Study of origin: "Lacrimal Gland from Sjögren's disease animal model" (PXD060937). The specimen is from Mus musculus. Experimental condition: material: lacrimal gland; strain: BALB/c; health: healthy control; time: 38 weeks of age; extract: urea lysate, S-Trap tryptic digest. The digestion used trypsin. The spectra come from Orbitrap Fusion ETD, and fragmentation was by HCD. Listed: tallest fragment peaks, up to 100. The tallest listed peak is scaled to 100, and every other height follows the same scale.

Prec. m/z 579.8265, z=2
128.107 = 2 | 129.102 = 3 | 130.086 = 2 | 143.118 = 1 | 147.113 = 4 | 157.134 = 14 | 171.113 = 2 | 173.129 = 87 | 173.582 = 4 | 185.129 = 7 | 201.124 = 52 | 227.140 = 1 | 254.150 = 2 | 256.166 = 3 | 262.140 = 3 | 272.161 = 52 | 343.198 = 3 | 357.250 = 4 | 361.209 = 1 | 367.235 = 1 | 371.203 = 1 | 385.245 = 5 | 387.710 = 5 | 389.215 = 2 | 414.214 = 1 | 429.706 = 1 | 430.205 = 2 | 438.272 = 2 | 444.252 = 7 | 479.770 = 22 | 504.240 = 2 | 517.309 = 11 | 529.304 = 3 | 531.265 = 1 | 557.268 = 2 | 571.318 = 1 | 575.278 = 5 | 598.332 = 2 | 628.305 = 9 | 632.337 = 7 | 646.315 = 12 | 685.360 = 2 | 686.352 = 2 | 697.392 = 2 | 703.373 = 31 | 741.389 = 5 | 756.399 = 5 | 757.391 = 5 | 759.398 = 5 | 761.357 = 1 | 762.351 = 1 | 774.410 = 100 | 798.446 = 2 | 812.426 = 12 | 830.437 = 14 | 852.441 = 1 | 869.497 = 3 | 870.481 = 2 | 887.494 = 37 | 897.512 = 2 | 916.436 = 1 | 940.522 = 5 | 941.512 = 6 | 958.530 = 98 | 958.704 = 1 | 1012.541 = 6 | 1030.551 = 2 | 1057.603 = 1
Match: TVAIAADRVDK
Estimated confidence: 0.99
Molecular formula: C49H87N15O17 | Cleavages seen: 10 of 10 | Precursor neutral mass: 1157.638 Da
Peak labels:
ion	m/z
y7	774.410
y9	958.530
a2	173.129
b2	201.124
b3	272.161
y8	887.494
y6	703.373
y9²⁺	479.770
int AI-CO	157.134
y4	517.309
y5	632.337
int AI	185.129
y8²⁺	444.252
b10	1012.541
y9-NH3	941.512
y7-H2O	756.399
b4	385.245
y9-H2O	940.522
y7²⁺	387.710
y7-NH3	757.391
a4	357.250
y1	147.113
y2	262.140
y1-H2O	129.102
y10²⁺	529.304
y3-H2O	343.198
int AIA	256.166
b3-H2O	254.150
b8	798.446
y6-H2O	685.360
y1-NH3	130.086
y6-NH3	686.352
b9	897.512
b5-H2O	438.272
int VA	171.113
b4-H2O	367.235
int DRV	371.203
int VA-CO	143.118
y3	361.209
p-NH3²⁺	571.318
y10	1057.603